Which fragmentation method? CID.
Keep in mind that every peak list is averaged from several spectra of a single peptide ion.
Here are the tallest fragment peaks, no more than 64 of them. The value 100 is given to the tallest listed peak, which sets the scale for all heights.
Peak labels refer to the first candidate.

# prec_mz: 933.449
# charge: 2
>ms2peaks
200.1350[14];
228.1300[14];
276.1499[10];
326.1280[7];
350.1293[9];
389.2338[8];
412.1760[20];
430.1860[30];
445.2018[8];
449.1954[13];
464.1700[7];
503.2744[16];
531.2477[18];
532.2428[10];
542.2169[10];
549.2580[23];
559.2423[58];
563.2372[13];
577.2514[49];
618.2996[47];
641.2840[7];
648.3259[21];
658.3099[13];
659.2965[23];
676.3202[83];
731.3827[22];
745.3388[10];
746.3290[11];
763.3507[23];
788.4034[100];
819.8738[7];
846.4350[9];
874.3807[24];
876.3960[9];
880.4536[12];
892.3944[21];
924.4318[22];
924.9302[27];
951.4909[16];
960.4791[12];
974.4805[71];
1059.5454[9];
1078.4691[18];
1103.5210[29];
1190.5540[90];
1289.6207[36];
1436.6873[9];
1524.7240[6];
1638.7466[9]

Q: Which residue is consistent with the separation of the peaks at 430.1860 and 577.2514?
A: The spacing of 147.0654 matches phenylalanine (F), whose residue mass is 147.0684.

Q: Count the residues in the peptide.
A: 16 residues.

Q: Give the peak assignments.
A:
a2	200.14
b2	228.13
y2	276.15
b3-NH3	326.13
int. DSF	350.13
y3	389.23
b4-H2O	412.18
b4	430.19
int. DSFV	449.20
y4	503.27
a5	549.26
b5-H2O	559.24
b5	577.25
y5	618.30
a6	648.33
b6-H2O	658.31
b6-NH3	659.30
b6	676.32
y6	731.38
b7-H2O	745.34
b7-NH3	746.33
b7	763.35
y7	788.40
y14++	819.87
b8-H2O	874.38
b8	892.39
parent-H2O++	924.43
parent-NH3++	924.93
y8	974.48
b9	1078.47
y9	1103.52
y10	1190.55
y11	1289.62
y12	1436.69
y14	1638.75

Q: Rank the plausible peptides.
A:
* NIDSFVSEWGIDNLEK 99%

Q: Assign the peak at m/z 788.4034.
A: mz=788.4034; ion=y7; description=the last 7 residues (GIDNLEK), charge 1+

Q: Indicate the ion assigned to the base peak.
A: Identity of m/z 788.4034: y7 - the last 7 residues (GIDNLEK), charge 1+.

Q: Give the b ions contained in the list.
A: b2, b4, b5, b6, b7, b8 and b9.